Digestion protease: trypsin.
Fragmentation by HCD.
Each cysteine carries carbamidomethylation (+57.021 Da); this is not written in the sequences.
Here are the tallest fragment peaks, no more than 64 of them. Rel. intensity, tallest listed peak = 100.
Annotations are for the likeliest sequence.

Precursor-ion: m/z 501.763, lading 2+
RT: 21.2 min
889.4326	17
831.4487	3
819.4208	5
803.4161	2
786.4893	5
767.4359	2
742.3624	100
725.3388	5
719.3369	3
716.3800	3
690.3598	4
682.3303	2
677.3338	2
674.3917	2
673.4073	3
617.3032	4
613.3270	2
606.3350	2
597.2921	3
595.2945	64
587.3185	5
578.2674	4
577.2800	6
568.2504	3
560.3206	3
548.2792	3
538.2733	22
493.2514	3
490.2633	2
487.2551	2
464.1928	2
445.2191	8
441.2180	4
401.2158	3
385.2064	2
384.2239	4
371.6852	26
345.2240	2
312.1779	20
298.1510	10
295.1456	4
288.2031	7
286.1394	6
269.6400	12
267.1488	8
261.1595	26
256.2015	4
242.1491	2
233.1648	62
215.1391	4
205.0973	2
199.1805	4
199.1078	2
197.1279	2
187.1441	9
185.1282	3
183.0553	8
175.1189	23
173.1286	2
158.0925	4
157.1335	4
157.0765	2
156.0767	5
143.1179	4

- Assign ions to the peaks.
  175.1189 = y1, 312.1779 = y2, 441.2180 = y3, 538.2733 = y4, 269.6400 = y4^2, 595.2945 = y5, 298.1510 = y5^2, 742.3624 = y6, 371.6852 = y6^2, 889.4326 = y7, 445.2191 = y7^2, 261.1595 = b2, 158.0925 = y1-NH3, 578.2674 = y5-NH3, 725.3388 = y6-NH3, 233.1648 = a2, 493.2514 = p-NH3^2, 205.0973 = int(FG), 267.1488 = int(FF-CO), 295.1456 = int(FF)

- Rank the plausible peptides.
  LFFGPQ(+0.98)HR (prob. 99%)

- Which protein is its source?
  Fermitin family homolog 3 (FERMT3, Q86UX7), residues 91 to 98.

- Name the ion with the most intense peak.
  m/z 742.3624 represents y6, namely the last 6 residues (FGPQHR), charge 1+.

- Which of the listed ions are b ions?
  b2.